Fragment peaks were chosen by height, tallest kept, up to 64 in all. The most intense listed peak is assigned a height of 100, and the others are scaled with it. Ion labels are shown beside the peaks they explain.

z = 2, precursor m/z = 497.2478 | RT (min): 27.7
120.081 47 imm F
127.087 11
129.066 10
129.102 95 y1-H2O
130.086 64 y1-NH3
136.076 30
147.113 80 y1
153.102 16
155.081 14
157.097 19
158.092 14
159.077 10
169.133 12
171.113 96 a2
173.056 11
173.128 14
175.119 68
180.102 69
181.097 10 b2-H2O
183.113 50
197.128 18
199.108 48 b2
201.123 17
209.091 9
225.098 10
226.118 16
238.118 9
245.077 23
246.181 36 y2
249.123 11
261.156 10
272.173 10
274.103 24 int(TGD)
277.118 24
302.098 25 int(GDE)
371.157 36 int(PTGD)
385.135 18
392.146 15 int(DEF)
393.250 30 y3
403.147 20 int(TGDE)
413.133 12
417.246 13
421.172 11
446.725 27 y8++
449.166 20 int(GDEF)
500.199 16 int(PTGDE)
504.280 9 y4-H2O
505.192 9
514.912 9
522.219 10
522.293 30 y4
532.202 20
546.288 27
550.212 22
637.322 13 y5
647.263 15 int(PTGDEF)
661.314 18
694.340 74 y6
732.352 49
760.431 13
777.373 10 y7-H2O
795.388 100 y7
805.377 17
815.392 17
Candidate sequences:
#1 TPTGDEFVK - confident
Monoisotopic mass: 992.4815 Da
Precursor error: -0.4 ppm
Measured neutral mass: 992.481 Da
Order not shown by the fragments: none

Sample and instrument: Organism(s): Homo sapiens. Sample conditions: strain: HEK293T; material: cells; genotype: overexpression of SFB-tagged ASF1B; treatment: bait: SFB-ASF1B; extract: tandem affinity purification. The protease used was trypsin. Fragment spectra were generated by HCD and measured on Q Exactive HF.